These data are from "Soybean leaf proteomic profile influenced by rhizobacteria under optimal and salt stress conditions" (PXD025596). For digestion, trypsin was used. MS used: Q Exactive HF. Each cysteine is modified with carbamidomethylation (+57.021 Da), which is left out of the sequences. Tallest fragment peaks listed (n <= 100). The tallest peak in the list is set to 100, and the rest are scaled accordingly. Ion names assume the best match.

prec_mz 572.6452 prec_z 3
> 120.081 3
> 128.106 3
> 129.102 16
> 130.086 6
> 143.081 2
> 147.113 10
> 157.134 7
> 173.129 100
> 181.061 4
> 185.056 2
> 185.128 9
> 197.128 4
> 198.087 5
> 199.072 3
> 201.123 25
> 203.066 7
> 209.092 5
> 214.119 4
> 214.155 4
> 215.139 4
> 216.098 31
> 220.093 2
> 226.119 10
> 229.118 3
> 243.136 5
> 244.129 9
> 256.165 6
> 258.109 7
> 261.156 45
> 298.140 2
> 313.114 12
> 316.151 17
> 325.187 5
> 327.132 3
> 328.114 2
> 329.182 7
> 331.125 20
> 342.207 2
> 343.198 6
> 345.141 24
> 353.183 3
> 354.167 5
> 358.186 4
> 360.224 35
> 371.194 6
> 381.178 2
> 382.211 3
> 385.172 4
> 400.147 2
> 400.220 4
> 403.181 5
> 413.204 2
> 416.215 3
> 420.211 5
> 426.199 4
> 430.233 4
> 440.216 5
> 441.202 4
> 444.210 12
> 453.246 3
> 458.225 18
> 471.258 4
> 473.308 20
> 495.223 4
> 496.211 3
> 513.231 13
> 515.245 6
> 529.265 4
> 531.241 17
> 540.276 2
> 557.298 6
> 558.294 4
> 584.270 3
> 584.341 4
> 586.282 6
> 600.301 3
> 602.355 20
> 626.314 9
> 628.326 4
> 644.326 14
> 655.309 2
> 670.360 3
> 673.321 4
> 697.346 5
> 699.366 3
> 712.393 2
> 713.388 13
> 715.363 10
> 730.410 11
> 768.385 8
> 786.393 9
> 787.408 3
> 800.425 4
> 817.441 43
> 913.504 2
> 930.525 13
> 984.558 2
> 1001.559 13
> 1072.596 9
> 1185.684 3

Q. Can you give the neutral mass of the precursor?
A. The neutral mass is 1714.914 Da, from (m/z − 1.00728) × 3.

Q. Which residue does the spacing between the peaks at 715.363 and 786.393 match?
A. The residue mass of alanine (A) is 71.037, which matches the gap of 71.030.

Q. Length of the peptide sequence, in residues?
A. 16 residues.

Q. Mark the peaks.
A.
- 147.113: y(1) +K
- 261.156: y(2) +N
- 360.224: y(3) +V
- 473.308: y(4) +I
- 602.355: y(5) +E
- 730.410: y(6) +Q
- 817.441: y(7) +S
- 930.525: y(8) +L
- 1001.559: y(9) +A
- 1072.596: y(10) +A
- 1185.684: y(11) +I
- 201.123: b(2) +SL
- 316.151: b(3) +D
- 403.181: b(4) +S
- 531.241: b(5) +Q
- 644.326: b(6) +I
- 715.363: b(7) +A
- 786.393: b(8) +A
- 129.102: y(1)-H2O
- 130.086: y(1)-NH3
- 244.129: y(2)-NH3
- 343.198: y(3)-NH3
- 584.341: y(5)-H2O
- 712.393: y(6)-H2O
- 713.388: y(6)-NH3
- 400.220: y(7)-H2O^2
- 913.504: y(8)-NH3
- 298.140: b(3)-H2O
- 385.172: b(4)-H2O
- 513.231: b(5)-H2O
- 626.314: b(6)-H2O
- 697.346: b(7)-H2O
- 768.385: b(8)-H2O
- 173.129: a(2)
- 143.081: internal AA
- 157.134: internal IA-CO
- 185.056: internal DS-H2O
- 185.128: internal IA
- 198.087: internal SQ-H2O
- 203.066: internal DS
- 214.119: internal VN
- 215.139: internal EI-CO
- 216.098: internal SQ
- 229.118: internal LD
- 243.136: internal EI
- 256.165: internal IAA
- 258.109: internal QE
- 313.114: internal DSQ-H2O
- 327.132: internal SQE-H2O
- 329.182: internal SQI
- 331.125: internal DSQ
- 345.141: internal SQE
- 353.183: internal QEI-H2O
- 371.194: internal QEI
- 444.210: internal LDSQ
- 458.225: internal LSQE

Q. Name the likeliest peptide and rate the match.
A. SLDSQIAALSQEIVNK
Confidence: 99%

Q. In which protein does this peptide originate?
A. ATP synthase subunit b', chloroplastic (LOC100527009, C6T308), residues 195 to 210; the same sequence is also encoded elsewhere (other genes: 1).

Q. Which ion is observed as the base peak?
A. What appears at m/z 173.129 is a(2), namely the first 2 residues (SL), charge 1+, minus CO.